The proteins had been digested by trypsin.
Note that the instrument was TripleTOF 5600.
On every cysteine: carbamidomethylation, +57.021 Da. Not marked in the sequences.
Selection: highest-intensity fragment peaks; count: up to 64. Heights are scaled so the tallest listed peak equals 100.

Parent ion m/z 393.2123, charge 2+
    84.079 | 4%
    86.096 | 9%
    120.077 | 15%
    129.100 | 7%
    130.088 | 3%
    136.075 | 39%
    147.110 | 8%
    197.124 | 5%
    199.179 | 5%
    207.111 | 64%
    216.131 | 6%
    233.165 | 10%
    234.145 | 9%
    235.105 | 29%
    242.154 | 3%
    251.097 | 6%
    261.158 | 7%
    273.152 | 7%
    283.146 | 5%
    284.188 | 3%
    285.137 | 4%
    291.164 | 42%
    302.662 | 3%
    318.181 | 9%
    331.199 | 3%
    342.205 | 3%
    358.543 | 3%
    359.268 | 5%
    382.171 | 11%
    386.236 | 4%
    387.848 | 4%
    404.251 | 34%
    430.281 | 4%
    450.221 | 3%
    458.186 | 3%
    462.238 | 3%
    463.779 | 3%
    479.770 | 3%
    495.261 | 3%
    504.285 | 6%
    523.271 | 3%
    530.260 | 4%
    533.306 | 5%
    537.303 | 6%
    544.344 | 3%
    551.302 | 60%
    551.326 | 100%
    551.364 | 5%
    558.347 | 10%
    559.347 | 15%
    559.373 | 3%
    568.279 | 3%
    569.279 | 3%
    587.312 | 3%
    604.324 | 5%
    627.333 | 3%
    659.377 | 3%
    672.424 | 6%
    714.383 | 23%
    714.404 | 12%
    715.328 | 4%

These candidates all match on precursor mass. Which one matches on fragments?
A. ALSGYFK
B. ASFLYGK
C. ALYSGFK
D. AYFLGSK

D = AYFLGSK. Match counts for b and y ions: 2 for A, 2 for B, 2 for C and 9 for D.

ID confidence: almost certain, 99%
Interpreted peaks: 84.079 imm(K-NH3); 86.096 imm(L/I); 130.088 y1-NH3; 136.075 imm(Y); 147.110 y1; 207.111 a2; 216.131 y2-H2O; 233.165 int(FL-CO); 234.145 y2; 235.105 b2; 261.158 int(FL); 273.152 y3-H2O; 291.164 y3; 318.181 int(FLG); 382.171 b3; 386.236 y4-H2O; 404.251 y4; 495.261 b4; 533.306 y5-H2O; 551.326 y5; 714.383 y6